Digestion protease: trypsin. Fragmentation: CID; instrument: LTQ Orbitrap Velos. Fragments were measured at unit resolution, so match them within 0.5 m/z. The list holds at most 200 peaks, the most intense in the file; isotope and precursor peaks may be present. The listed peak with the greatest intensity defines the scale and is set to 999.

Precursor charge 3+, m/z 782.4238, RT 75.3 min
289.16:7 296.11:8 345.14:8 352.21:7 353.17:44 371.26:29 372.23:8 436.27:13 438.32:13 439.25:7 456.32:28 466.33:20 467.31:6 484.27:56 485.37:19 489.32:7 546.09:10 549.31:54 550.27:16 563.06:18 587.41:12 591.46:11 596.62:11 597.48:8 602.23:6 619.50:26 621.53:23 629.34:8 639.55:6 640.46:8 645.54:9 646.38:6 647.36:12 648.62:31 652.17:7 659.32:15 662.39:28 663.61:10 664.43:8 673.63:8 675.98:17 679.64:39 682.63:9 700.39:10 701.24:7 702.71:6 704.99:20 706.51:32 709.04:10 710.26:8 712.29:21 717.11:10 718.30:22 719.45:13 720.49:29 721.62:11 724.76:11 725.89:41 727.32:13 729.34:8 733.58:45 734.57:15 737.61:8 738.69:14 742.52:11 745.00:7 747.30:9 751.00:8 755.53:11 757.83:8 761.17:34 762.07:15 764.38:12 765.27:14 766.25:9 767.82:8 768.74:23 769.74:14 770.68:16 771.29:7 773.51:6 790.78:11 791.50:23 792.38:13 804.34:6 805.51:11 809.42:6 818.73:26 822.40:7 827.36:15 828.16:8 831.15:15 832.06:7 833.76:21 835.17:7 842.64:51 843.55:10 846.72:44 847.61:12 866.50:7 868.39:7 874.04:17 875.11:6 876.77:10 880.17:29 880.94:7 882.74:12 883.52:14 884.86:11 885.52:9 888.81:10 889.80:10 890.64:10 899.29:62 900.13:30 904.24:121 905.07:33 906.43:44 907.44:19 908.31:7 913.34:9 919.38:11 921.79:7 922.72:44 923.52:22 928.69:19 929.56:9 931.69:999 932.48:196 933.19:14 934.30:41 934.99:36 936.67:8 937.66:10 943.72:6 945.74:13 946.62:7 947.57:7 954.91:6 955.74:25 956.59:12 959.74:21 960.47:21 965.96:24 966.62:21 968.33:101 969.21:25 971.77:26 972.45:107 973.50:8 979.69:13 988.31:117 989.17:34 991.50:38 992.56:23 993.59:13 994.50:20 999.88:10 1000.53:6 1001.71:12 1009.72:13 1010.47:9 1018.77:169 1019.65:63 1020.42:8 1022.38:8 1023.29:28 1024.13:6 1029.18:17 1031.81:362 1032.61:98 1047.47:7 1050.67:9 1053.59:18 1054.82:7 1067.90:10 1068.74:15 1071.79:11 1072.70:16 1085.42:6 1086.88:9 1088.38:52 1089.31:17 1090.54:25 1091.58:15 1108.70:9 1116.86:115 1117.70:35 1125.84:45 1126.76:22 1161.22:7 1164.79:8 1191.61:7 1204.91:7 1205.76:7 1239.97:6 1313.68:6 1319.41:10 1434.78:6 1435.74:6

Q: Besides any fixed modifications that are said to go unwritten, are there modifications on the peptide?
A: Yes, modified as follows: oxidation on M18.

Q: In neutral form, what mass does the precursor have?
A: 2344.250 Da, calculated as (m/z − 1.00728) × 3.

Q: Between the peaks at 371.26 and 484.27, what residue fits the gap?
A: Between the peaks lies a gap of 113.01, matching leucine or isoleucine (L/I), for which the residue mass is 113.08.

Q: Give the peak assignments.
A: y4 549.31, y5 662.39, y6 791.50, y7 906.43, y15^2+ 931.69, y16^2+ 988.31, y17^2+ 1031.81, y19^2+ 1116.86, b4 371.26, b5 484.27, b13^2+ 720.49, b15^2+ 842.64, b16^2+ 899.29, b17^2+ 955.74, b4-H2O 353.17, b5-H2O 466.33, b4 isotope 372.23, b5-H2O isotope 467.31, b5 isotope 485.37, y4 isotope 550.27, y6 isotope 792.38, y7 isotope 907.44

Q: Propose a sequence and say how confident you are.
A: IGISLPENLLNKFDEIIM(+15.99)NR
How sure: confident

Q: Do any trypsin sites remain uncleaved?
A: Missed after K12; count 1.